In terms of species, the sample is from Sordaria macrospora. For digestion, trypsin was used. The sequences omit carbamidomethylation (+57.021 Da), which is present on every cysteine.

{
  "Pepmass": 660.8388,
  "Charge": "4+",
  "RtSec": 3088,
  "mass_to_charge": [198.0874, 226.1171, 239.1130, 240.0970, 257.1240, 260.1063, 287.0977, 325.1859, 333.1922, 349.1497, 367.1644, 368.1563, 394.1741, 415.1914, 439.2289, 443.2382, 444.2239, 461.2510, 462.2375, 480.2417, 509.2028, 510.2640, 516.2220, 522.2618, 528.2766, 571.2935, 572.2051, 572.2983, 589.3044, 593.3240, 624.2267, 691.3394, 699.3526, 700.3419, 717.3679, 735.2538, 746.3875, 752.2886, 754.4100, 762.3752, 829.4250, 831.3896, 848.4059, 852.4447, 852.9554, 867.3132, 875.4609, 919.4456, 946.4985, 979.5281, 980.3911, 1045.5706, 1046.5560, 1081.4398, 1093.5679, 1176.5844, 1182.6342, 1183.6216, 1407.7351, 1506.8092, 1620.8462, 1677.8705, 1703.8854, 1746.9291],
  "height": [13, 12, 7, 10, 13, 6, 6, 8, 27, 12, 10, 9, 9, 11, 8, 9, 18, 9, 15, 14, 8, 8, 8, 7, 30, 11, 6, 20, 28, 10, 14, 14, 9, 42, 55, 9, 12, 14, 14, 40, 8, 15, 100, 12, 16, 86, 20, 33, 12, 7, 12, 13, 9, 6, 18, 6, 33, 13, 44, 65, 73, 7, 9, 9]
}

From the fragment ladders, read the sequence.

Precursor (4+) at m/z 660.8388: neutral mass 2639.326 Da.

y ladder (C-terminus first), start = water + proton (19.018):
y2 333.1922: +314.1744 = possibly K + W
y3 461.2510: +128.0588 = Q
y4 589.3044: +128.0534 = Q
y5 717.3679: +128.0635 = Q
y6 848.4059: +131.0380 = M
y7 919.4456: +71.0397 = A
Going from the last y ion to the whole peptide (MH+): 1720.89 = an unresolved gap

b ions, from the N-terminus, starting at a proton (1.007):
b(n) 287.0977: +286.0904 = an unresolved gap
b(n) 415.1914: +128.0937 = K
b(n) 528.2766: +113.0852 = L/I
b(n) 691.3394: +163.0628 = Y
b(n) 762.3752: +71.0358 = A
b(n) 875.4609: +113.0857 = L/I
b(n) 946.4985: +71.0376 = A
b(n) 1045.5706: +99.0721 = V
b(n) 1182.6342: +137.0636 = H
b(n) 1407.7351: +225.1009 = possibly P + Q
b(n) 1506.8092: +99.0741 = V
b(n) 1620.8462: +114.0370 = N

b 1620.8462 plus y 919.4456 differs from the neutral mass plus two protons by 101.05 = T

So far the sequence reads <gap 286.0904>KLYALAVH<gap 225.1009>VNTAMQQQ<gap 314.1744>, with masses in place of the unread parts. Mass does not tell L from I, so L stands for either.

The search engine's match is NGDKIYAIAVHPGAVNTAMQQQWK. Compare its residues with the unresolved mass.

286.0904 = NGD (calculated 286.091)
225.1009 = PGA (calculated 225.111)
314.1744 = WK (calculated 314.174)
Calculated mass 2639.328 Da; observed 2639.326 Da.

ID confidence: 99%
Fragment assignments:
848.41,y6
1620.85,b16
1506.81,b15
717.37,y5
1407.74,b14
700.34,y5-NH3
762.38,b7
1182.63,b11
919.45,y7
528.28,b5
589.30,y4
333.19,y2
875.46,b8
444.22,y3-NH3
831.39,y6-NH3
691.34,b6
1045.57,b10
257.12,internal QQ
946.50,b9
852.44,b17-H2O++
226.12,internal PGA
415.19,b4
571.29,y4-H2O
1703.89,b17-H2O
461.25,y3
443.24,y3-H2O
325.19,internal PGAV
516.22,internal MQQQ
439.23,internal PGAVN
510.26,b5-H2O
287.10,b3
260.11,internal MQ
Another precursor seems to contribute: EGPTLIECTIDQDDCSK (3+, m/z 660.96): y3 394.17, y4 509.20, y5 624.23, y6 752.29, y7 867.31, y8 980.39, y9 1081.44